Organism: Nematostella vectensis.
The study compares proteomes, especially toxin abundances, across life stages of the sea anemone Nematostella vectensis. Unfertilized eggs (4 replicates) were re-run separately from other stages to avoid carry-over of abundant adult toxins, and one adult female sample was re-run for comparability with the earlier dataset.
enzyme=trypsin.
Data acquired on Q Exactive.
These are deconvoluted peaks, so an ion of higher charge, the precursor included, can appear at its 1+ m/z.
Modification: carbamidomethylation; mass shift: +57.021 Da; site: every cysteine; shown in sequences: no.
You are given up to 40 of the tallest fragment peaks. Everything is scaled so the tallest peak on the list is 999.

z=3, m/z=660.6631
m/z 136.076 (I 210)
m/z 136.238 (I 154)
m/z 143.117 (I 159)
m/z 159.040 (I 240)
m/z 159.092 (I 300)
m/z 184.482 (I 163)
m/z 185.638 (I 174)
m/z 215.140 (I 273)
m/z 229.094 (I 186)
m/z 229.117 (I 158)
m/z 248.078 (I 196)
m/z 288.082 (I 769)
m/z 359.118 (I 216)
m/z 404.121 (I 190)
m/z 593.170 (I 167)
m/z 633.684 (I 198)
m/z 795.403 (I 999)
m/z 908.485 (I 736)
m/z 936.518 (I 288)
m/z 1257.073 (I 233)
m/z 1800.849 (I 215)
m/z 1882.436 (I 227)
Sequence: [Carbamyl]-DEAIDLMNVALDSYVIR
Reliability: 35%
Observed mass: 1978.967 Da
Annotation:
936.518 → y8
159.040 → b1 +[Carbamyl]-D
288.082 → b2 +E
359.118 → b3 +A
136.076 → immonium Y